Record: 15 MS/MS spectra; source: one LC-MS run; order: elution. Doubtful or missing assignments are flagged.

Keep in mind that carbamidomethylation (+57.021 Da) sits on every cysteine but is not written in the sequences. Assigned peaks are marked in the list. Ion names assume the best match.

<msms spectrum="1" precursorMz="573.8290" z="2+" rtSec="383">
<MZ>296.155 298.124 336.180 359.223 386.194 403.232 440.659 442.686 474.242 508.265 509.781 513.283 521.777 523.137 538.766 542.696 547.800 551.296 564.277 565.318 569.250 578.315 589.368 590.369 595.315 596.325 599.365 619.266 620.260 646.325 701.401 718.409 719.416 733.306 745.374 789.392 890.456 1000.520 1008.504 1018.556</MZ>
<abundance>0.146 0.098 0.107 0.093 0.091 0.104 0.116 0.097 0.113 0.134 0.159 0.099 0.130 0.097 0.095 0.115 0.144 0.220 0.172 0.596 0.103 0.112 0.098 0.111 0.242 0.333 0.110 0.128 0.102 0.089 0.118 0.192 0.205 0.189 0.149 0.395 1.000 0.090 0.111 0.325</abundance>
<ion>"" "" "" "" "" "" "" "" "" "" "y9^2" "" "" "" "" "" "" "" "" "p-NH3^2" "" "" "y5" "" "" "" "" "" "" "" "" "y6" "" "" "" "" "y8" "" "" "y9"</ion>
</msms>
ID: KKGDESLLTR (80%)
Observed mass: 1145.643 Da

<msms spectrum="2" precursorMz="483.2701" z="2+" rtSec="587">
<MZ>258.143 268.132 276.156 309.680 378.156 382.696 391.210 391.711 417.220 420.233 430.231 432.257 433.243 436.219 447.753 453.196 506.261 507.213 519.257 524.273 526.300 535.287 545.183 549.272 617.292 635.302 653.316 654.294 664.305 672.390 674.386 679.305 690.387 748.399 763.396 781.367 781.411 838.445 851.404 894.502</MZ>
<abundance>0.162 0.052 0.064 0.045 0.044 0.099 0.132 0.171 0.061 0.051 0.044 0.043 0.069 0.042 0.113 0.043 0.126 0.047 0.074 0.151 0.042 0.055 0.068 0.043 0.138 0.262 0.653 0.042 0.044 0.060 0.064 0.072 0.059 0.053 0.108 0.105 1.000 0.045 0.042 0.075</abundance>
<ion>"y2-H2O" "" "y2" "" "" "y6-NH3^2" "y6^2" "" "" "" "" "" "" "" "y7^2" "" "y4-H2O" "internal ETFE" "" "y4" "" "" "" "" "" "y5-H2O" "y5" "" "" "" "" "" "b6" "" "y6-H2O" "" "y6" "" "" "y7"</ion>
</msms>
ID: ALKETFEK (85%)
Elemental formula: C44H72N10O14 | Observed mass: 964.526 Da | Residues whose order the peaks leave open: T5-F6, E7-K8

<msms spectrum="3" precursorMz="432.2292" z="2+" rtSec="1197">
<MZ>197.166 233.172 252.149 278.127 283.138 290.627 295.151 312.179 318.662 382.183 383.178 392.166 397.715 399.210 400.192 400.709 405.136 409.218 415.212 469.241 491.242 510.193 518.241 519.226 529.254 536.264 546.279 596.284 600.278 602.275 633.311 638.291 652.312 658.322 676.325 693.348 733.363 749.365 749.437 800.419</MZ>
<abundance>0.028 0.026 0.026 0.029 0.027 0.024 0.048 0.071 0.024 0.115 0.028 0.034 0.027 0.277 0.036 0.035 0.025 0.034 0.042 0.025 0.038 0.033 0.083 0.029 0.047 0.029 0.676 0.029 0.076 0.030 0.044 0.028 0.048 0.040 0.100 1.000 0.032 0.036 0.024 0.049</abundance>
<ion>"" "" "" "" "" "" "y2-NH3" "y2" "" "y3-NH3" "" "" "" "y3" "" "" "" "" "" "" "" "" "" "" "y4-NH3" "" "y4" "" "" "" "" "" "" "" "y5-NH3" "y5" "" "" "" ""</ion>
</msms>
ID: GIFFSHR (85%)
Elemental formula: C41H58N12O9 | Observed mass: 862.444 Da | Residues whose order the peaks leave open: G1-I2, H6-R7

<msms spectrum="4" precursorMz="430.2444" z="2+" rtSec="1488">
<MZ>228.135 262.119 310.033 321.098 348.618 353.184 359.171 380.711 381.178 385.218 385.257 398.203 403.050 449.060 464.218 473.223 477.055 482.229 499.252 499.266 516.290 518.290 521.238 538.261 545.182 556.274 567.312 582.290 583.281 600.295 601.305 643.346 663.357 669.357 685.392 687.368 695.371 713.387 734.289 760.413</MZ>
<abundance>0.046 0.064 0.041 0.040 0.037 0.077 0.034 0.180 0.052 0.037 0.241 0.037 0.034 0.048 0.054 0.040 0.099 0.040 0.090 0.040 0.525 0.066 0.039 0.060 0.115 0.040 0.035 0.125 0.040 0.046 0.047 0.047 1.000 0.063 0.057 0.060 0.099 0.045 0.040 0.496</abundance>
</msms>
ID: unassigned
Observed mass: 858.474 Da

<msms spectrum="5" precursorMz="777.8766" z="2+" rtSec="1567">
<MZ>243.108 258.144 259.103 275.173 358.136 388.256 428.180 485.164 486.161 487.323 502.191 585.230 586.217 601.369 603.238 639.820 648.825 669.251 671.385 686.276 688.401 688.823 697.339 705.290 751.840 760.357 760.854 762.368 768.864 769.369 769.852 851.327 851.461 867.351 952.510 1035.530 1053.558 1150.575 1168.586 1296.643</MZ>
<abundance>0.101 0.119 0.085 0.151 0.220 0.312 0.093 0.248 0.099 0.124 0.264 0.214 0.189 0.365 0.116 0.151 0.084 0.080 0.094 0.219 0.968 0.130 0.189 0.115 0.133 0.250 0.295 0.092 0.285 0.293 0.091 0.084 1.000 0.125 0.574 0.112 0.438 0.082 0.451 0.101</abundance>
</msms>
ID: none found
Observed mass: 1553.739 Da

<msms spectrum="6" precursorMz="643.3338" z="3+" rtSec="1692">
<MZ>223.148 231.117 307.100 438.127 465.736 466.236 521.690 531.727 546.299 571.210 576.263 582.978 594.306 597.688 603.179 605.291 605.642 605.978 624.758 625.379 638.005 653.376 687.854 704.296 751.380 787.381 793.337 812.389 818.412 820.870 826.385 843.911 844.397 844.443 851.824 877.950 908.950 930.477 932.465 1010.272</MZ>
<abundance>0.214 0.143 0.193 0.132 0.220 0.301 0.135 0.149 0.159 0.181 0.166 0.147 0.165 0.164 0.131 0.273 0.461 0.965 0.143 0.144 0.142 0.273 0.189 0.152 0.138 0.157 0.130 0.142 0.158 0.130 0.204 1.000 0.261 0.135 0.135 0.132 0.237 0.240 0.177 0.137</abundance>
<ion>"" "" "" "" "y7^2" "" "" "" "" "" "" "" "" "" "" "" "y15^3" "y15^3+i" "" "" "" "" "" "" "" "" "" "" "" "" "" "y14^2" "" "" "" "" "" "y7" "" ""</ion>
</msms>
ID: IKDAQNEAKHEIEQFK (40%)
Observed mass: 1926.980 Da

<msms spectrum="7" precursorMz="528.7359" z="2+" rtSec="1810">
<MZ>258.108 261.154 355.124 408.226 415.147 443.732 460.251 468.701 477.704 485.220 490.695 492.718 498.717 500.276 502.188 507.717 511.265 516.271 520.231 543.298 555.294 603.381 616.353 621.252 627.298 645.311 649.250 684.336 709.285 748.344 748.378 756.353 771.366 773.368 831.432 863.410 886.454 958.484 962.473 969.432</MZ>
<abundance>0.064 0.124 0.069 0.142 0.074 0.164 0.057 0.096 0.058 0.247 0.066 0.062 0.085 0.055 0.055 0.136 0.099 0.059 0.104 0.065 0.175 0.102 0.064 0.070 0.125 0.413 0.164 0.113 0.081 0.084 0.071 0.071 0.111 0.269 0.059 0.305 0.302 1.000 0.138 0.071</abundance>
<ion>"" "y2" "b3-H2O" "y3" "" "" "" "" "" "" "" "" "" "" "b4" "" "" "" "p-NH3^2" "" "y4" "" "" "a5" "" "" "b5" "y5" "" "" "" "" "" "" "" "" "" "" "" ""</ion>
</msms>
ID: DQEEFFNK (70%)
Observed mass: 1055.457 Da

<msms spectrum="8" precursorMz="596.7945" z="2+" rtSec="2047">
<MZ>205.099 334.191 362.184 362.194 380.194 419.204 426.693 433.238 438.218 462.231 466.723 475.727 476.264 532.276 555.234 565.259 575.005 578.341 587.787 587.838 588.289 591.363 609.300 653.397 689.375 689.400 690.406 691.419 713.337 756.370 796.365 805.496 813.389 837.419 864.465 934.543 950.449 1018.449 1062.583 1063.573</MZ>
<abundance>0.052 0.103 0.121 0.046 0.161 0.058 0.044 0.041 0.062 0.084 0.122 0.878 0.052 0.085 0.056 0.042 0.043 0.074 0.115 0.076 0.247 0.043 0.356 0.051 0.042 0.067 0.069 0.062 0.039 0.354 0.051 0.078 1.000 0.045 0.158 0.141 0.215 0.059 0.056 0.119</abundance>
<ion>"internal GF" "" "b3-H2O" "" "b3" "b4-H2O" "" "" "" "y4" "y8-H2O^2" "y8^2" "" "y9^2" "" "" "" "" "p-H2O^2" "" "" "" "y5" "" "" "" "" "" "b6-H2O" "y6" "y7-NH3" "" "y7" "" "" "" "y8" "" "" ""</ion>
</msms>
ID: EIHGFFESAR (99%)
Elemental formula: C54H77N15O16 | Observed mass: 1191.574 Da | Residues whose order the peaks leave open: E7-R10

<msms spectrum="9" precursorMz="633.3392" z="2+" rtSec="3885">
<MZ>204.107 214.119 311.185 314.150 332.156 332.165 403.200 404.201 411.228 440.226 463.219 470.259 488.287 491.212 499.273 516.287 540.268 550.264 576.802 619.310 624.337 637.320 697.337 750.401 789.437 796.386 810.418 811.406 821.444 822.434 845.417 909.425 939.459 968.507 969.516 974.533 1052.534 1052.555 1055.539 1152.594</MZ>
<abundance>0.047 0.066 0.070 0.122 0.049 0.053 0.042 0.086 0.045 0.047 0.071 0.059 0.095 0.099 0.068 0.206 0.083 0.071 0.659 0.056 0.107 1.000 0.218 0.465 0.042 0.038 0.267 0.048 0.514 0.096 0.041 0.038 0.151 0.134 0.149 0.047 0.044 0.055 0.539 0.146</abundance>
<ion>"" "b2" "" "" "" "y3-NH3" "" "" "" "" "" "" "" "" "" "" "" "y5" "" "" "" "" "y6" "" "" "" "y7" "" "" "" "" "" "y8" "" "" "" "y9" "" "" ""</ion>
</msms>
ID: VNLEIFSNAMK (85%)
Elemental formula: C56H92N14O17S | Observed mass: 1264.664 Da | Residues whose order the peaks leave open: V1-N2, S7-K11

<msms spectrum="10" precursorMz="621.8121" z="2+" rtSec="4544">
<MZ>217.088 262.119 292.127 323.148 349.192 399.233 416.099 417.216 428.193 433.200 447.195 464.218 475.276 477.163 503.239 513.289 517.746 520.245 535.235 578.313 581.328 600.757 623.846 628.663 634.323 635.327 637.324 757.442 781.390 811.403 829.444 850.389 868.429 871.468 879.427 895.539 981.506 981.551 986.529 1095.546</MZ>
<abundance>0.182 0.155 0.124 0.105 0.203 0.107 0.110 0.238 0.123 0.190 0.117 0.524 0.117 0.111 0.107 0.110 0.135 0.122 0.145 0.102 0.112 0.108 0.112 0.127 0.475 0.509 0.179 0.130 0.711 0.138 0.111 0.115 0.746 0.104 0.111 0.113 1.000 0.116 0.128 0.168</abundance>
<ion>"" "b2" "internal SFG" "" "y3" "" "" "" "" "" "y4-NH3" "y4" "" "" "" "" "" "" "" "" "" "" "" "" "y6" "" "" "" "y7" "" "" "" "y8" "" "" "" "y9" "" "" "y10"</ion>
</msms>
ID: FNLSFGLDMAK (98%)
Elemental formula: C57H87N13O16S | Observed mass: 1241.610 Da | Residues whose order the peaks leave open: G6-L7, M9-K11

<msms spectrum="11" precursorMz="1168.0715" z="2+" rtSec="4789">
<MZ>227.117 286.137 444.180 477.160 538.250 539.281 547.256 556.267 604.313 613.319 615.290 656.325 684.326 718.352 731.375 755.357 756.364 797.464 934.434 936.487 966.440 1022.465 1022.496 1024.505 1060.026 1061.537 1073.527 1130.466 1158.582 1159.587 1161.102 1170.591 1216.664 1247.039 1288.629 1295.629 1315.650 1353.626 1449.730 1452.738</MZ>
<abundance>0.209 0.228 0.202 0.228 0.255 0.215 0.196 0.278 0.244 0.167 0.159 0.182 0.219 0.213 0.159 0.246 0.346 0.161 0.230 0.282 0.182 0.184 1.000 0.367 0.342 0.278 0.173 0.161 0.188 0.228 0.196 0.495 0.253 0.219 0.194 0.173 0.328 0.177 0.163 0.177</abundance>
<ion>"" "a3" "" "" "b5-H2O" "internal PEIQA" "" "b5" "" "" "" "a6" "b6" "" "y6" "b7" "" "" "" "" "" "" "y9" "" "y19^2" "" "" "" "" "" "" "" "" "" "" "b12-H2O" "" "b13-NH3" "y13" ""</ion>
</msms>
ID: TDPEIQAMTNLVGAYQNNDIK (90%)
Elemental formula: C99H159N27O36S | Observed mass: 2334.128 Da | Residues whose order the peaks leave open: T1-D2, P3-I5, T9-V12, G13-Y15, Q16-K21

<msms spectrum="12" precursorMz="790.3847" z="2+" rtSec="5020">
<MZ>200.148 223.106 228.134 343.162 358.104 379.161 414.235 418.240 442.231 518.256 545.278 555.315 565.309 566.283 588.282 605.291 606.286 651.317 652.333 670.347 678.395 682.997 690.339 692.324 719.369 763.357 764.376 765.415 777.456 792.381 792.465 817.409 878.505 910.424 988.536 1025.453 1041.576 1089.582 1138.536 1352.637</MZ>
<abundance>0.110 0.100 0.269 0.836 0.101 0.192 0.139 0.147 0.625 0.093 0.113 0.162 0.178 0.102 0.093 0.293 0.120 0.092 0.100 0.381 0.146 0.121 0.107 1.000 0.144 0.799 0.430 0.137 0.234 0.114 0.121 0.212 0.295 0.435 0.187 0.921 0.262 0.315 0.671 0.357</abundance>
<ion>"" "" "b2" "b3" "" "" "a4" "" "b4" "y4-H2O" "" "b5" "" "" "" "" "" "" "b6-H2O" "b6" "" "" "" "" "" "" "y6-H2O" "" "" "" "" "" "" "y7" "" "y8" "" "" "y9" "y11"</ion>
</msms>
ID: NLDVIDQVM[+15.9949]ELM[+15.9949]K (50%)
Observed mass: 1578.755 Da

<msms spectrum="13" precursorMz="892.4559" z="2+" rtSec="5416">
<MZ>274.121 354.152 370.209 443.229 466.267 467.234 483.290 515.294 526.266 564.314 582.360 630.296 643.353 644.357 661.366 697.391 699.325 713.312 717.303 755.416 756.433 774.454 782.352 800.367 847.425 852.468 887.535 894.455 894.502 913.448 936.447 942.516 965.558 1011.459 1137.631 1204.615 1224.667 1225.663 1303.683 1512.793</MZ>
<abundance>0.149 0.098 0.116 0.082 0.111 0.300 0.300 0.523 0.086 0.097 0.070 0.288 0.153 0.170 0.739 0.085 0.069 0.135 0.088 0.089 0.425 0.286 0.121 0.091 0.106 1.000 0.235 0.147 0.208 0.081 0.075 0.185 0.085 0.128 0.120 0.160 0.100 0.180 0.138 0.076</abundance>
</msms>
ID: unknown
Observed mass: 1782.897 Da
Some peaks fit a peptide that may have been co-isolated: LCWTSSYLLPEFIR (2+, m/z 892.96): b2 274.121, y4 564.314, y5 661.366, y6 774.454, y7 887.535, b8 1011.459, y9 1137.631, y10 1224.667

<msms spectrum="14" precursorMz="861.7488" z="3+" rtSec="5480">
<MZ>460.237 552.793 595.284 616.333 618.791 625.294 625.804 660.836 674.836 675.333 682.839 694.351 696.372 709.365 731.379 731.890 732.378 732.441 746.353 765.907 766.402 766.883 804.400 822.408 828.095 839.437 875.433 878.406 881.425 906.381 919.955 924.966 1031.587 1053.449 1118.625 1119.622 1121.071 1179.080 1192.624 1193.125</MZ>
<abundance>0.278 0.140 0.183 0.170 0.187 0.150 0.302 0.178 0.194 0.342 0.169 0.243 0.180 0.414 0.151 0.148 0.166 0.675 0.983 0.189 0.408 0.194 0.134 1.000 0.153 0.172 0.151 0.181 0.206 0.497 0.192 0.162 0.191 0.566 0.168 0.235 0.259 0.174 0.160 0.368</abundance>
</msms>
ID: not identified
Observed mass: 2582.225 Da

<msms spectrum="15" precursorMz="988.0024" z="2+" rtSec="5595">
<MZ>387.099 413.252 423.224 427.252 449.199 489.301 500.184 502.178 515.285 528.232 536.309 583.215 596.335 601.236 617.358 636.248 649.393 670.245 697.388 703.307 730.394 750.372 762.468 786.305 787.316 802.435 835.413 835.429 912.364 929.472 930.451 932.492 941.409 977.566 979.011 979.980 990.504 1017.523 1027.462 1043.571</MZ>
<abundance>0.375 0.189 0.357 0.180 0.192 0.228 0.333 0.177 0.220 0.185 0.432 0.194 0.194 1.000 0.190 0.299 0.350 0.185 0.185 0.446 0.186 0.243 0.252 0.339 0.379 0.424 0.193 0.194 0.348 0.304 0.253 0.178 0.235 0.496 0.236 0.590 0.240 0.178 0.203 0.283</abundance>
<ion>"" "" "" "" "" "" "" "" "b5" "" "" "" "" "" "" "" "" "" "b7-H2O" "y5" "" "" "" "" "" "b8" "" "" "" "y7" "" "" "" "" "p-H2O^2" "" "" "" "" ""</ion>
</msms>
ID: TAQLTSLSMLILDSYYR (30%)
Observed mass: 1973.990 Da

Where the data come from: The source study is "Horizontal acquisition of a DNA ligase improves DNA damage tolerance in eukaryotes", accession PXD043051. Organism of origin: Adineta vaga. Experimental condition: material: whole animal soluble protein extract. Protein cleavage by trypsin. Analysis was carried out on timsTOF Pro.